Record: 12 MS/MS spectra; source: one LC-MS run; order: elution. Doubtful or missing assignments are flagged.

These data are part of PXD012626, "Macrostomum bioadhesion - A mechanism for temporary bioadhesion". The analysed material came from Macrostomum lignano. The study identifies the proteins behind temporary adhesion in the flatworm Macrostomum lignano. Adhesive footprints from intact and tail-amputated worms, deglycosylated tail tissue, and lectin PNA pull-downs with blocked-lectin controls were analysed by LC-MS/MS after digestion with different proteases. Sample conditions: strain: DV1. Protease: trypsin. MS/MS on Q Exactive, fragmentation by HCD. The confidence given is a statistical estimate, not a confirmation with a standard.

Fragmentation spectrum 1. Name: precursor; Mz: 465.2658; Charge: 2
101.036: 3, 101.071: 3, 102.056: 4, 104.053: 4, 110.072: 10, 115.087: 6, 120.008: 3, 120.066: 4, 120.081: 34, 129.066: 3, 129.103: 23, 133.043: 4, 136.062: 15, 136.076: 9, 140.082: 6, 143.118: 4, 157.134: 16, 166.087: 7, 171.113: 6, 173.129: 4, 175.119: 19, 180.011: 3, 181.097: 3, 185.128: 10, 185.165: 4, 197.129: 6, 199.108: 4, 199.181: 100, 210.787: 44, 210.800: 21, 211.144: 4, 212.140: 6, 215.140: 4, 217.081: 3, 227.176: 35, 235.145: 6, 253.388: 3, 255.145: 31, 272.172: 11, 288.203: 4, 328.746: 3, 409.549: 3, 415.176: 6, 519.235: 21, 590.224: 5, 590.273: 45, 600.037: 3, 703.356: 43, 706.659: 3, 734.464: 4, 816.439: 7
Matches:
1. LLIASC[Carbamidomethyl]PR (prob. 98%)
Matched intensity: 55%
Observed mass: 928.517 Da
Peak identities:
y1: 175.119
y2: 272.172
y4: 519.235
y5: 590.273
y6: 703.356
y7: 816.439
b2: 227.176
y2-NH3: 255.145
y3-NH3: 415.176
a2: 199.181
internal-IA-CO: 157.134
internal-IA: 185.128
imm(C(cam)): 133.043

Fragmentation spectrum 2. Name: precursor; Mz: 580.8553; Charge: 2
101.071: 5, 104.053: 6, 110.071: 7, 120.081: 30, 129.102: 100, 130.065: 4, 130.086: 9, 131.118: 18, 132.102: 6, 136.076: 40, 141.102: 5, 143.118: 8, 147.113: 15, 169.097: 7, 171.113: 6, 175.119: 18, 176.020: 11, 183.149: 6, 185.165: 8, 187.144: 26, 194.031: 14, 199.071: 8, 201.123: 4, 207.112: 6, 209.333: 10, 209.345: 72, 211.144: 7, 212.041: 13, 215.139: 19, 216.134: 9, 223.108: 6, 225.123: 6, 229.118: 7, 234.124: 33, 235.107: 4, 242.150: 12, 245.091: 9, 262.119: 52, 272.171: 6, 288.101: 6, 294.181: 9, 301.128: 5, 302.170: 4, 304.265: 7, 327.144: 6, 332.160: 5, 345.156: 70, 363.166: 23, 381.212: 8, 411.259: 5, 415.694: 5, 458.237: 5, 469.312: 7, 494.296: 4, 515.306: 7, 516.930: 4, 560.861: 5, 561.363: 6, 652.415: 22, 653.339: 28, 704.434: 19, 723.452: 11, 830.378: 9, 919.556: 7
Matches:
1. LQSKPLISFK (prob. 90%)
Matched intensity: 25%
Observed mass: 1159.696 Da
Peak identities:
y1: 147.113
y2: 294.181
y3: 381.212
y4: 494.296
y6: 704.434
y8: 919.556
b2: 242.150
y1-H2O: 129.102
y1-NH3: 130.086
y9-H2O++: 515.306
b2-NH3: 225.123
imm(Q): 101.071
imm(F): 120.081

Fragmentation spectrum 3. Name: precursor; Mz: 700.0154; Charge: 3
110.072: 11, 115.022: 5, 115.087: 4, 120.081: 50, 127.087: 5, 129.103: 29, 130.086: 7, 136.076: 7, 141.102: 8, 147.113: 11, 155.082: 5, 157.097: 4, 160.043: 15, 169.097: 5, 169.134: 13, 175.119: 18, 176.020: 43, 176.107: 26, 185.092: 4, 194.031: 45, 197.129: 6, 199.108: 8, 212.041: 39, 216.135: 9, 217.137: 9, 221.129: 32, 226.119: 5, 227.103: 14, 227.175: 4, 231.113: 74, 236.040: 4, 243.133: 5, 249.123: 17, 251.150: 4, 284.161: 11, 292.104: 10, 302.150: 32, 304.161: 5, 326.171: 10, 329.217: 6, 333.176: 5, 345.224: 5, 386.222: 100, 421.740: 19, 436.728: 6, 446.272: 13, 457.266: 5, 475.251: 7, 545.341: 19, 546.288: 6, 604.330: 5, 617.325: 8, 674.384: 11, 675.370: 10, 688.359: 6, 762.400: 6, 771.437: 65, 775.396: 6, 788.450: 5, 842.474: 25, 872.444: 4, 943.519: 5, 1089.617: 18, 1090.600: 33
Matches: no reliable match
Observed mass: 2097.024 Da

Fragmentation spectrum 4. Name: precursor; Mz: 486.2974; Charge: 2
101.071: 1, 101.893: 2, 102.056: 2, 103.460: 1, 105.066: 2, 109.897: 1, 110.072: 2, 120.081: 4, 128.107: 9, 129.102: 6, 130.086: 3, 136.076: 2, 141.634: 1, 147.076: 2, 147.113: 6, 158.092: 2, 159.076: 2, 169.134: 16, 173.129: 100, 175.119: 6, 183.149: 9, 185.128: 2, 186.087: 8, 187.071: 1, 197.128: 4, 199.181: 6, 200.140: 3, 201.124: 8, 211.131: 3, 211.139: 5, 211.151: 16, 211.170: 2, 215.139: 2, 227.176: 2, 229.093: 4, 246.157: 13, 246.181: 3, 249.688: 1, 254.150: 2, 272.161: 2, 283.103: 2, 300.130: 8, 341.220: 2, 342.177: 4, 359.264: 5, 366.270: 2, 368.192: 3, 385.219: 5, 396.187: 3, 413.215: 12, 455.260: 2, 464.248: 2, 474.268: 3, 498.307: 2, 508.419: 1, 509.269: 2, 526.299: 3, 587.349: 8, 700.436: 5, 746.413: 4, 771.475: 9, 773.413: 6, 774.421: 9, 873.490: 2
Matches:
1. SIANNLIVK (prob. 65%)
2. something else (prob. 35%)
Observed mass: 970.580 Da
Peak identities:
y1: 147.113
y2: 246.181
y3: 359.264
y6: 700.436
y7: 771.475
b2: 201.124
b3: 272.161
y1-H2O: 129.102
y1-NH3: 130.086
b3-H2O: 254.150
b4-H2O: 368.192
a2: 173.129
internal-ANN: 300.130
internal-NLI: 341.220
internal-NNL: 342.177
internal-IANN: 413.215
internal-NNLI: 455.260

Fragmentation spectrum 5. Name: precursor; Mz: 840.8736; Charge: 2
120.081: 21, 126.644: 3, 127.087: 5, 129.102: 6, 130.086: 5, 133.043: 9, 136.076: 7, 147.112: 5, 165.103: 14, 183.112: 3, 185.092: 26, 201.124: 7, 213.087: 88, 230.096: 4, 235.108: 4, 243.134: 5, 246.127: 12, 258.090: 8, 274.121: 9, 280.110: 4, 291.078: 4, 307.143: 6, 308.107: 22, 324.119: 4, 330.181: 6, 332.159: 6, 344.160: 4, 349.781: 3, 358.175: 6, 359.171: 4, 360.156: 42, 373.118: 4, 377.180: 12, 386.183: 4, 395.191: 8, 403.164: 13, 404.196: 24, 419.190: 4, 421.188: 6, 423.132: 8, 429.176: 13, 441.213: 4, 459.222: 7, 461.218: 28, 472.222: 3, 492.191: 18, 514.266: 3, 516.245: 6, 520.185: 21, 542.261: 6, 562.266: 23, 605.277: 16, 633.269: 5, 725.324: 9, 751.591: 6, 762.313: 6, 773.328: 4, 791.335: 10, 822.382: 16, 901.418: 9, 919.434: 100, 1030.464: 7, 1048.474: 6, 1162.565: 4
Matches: unknown
Observed mass: 1679.733 Da

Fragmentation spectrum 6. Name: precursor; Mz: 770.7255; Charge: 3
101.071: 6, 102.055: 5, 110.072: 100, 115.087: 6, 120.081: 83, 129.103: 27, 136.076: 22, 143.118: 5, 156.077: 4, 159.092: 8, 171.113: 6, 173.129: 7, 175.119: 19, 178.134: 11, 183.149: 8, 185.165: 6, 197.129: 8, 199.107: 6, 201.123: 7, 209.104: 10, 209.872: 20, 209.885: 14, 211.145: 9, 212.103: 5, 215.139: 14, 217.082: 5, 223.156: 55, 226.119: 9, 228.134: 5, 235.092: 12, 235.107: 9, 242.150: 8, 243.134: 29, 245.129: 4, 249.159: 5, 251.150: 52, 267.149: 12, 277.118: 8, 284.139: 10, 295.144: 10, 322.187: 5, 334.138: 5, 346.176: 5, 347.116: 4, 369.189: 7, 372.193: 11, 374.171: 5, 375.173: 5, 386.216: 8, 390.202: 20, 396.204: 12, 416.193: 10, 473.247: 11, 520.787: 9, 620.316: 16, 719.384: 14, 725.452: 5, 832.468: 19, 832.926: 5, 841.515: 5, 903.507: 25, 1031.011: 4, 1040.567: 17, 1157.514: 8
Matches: unknown
Observed mass: 2309.155 Da

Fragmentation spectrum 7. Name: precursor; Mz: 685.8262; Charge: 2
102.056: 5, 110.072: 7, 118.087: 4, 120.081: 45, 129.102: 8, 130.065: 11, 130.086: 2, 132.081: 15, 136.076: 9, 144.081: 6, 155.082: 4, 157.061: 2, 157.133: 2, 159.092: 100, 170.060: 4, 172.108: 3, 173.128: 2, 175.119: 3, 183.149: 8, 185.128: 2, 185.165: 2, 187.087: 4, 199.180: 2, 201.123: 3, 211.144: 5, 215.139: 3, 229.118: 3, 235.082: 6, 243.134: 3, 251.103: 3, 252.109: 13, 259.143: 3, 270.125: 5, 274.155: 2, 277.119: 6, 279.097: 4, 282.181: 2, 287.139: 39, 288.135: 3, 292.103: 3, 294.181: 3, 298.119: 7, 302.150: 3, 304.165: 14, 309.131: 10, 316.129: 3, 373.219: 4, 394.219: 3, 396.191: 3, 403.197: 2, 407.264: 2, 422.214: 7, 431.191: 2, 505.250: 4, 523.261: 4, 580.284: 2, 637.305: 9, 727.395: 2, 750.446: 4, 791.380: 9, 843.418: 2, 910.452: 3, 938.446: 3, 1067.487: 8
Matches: unassigned
Observed mass: 1369.638 Da

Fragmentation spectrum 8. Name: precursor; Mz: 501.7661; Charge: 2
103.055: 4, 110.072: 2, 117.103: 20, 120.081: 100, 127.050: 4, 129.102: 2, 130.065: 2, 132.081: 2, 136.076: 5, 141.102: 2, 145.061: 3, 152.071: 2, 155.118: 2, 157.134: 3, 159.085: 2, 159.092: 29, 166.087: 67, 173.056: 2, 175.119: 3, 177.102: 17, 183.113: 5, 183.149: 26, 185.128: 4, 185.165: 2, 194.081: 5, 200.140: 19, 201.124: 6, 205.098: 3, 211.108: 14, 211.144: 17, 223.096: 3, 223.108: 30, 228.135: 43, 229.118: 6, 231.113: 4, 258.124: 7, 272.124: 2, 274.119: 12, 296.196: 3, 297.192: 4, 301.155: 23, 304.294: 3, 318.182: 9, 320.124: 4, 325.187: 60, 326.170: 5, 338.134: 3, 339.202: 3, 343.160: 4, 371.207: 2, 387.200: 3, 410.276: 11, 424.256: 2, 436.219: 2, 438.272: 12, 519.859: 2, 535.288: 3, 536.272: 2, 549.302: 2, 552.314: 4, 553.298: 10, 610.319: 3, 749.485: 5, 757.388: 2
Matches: unidentified
Observed mass: 1001.518 Da

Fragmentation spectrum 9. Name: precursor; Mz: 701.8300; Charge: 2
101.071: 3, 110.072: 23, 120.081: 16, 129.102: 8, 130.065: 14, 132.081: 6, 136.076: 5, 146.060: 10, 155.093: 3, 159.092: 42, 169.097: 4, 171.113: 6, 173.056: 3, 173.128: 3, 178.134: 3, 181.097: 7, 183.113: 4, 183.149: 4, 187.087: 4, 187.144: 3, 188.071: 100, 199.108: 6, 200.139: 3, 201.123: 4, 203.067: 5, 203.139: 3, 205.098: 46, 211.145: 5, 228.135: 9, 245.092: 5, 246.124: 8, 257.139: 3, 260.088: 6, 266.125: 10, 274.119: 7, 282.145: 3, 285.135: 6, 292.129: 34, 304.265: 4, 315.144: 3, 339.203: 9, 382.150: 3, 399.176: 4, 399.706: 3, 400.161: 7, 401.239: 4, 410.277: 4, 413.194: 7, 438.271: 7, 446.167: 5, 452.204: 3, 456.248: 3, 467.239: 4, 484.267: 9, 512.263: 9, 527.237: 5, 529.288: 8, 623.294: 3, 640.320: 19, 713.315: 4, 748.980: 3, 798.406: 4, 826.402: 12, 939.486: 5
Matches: not identified
Observed mass: 1401.645 Da

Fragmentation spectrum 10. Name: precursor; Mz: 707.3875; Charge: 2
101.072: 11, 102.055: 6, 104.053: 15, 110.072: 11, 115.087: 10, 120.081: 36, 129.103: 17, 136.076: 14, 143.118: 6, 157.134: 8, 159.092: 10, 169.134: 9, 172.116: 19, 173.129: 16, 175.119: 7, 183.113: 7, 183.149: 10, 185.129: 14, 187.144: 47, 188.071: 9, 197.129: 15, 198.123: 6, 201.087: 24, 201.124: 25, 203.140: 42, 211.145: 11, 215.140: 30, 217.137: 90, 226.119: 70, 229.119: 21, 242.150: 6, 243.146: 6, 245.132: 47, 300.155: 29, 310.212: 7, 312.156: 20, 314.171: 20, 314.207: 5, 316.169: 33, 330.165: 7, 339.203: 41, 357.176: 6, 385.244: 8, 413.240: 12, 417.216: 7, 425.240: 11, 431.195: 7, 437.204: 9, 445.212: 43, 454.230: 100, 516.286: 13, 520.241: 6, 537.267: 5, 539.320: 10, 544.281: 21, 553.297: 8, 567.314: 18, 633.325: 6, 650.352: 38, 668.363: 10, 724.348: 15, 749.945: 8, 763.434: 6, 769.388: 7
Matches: none found
Observed mass: 1412.760 Da

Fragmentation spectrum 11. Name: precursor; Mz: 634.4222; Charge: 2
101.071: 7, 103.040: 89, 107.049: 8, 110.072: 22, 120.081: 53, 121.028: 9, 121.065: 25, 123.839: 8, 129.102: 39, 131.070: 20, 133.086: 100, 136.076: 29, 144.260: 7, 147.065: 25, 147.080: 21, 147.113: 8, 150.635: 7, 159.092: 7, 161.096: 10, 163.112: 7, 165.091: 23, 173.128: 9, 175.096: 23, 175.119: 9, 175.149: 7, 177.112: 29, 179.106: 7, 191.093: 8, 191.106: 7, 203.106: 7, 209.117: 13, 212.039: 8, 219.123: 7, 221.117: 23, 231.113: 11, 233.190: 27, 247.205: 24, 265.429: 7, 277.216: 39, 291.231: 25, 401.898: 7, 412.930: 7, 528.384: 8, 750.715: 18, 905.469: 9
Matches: none found
Observed mass: 1266.830 Da

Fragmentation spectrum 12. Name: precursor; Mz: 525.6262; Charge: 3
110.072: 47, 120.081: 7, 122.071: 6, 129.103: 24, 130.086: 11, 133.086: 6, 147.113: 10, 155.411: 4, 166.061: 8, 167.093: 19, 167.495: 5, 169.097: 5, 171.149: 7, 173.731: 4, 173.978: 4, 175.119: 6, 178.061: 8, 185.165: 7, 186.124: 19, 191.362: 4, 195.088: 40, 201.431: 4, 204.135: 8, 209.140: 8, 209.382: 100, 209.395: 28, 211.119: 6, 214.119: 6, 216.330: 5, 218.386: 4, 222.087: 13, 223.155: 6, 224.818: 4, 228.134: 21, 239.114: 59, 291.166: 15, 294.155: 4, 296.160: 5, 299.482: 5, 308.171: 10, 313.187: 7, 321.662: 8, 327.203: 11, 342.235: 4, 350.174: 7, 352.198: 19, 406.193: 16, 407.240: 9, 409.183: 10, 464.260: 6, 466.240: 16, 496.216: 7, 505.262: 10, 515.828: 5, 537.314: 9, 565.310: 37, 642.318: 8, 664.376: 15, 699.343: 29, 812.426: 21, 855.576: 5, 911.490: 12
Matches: none found
Observed mass: 1573.857 Da